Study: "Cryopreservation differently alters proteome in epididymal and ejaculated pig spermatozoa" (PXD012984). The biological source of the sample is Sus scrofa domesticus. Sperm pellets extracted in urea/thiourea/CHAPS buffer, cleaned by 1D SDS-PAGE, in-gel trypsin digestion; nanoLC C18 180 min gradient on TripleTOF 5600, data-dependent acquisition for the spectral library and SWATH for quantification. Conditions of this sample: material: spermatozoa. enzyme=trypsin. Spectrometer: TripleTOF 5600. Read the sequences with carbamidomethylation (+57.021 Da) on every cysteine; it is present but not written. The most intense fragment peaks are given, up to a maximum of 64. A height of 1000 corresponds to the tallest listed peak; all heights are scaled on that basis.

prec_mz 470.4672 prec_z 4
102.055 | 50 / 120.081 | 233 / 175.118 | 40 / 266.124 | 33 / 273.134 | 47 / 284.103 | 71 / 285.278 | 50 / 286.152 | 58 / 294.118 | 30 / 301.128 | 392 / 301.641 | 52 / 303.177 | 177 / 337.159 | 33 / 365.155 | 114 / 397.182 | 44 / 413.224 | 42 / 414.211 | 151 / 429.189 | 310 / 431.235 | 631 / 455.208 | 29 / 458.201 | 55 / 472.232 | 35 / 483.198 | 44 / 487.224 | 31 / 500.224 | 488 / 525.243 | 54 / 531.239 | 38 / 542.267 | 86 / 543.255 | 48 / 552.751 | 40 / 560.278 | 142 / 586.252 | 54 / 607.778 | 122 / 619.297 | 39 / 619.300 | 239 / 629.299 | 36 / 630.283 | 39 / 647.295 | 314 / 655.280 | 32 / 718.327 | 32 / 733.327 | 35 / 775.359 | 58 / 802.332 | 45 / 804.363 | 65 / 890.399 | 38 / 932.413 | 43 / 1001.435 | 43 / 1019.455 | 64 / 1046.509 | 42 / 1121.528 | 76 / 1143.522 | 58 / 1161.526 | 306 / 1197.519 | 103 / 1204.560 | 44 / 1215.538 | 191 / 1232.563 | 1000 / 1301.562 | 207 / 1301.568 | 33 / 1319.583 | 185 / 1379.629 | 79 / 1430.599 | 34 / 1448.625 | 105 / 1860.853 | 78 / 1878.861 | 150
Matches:
1. YHQAFADRDQSEQQR: 99%
Modified residues: none; Theoretical neutral mass: 1877.8405 Da; Precursor error: -0.4 ppm; Backbone bonds with an ion: 13 of 14; Order not shown by the fragments: Y1-H2
Annotation:
102.055 | 50 Imm-E / 120.081 | 233 Imm-F / 175.118 | 40 y1 / 266.124 | 33 int(HQ) / 273.134 | 47 a2 / 284.103 | 71 ? / 285.278 | 50 ? / 286.152 | 58 y2-NH3 / 294.118 | 30 ? / 301.128 | 392 b2 / 301.641 | 52 ? / 303.177 | 177 y2 / 337.159 | 33 ? / 365.155 | 114 ? / 397.182 | 44 ? / 413.224 | 42 y3-H2O / 414.211 | 151 y3-NH3 / 429.189 | 310 b3 / 431.235 | 631 y3 / 455.208 | 29 ? / 458.201 | 55 int(ADRD) / 472.232 | 35 a4 / 483.198 | 44 b4-NH3 / 487.224 | 31 int(RDQS) / 500.224 | 488 b4 / 525.243 | 54 ? / 531.239 | 38 ? / 542.267 | 86 y4-H2O / 543.255 | 48 y4-NH3 / 552.751 | 40 b9(2+) / 560.278 | 142 y4 / 586.252 | 54 ? / 607.778 | 122 b10-H2O(2+) / 619.297 | 39 ? / 619.300 | 239 a5 / 629.299 | 36 y5-H2O / 630.283 | 39 y5-NH3 / 647.295 | 314 b5 / 655.280 | 32 ? / 718.327 | 32 b6 / 733.327 | 35 ? / 775.359 | 58 y6 / 802.332 | 45 ? / 804.363 | 65 ? / 890.399 | 38 y7 / 932.413 | 43 ? / 1001.435 | 43 ? / 1019.455 | 64 ? / 1046.509 | 42 y8 / 1121.528 | 76 ? / 1143.522 | 58 y9-H2O / 1161.526 | 306 y9 / 1197.519 | 103 ? / 1204.560 | 44 ? / 1215.538 | 191 b10-NH3 / 1232.563 | 1000 b10 / 1301.562 | 207 ? / 1301.568 | 33 b11-H2O / 1319.583 | 185 b11 / 1379.629 | 79 y11 / 1430.599 | 34 b12-H2O / 1448.625 | 105 b12 / 1860.853 | 78 ? / 1878.861 | 150 ?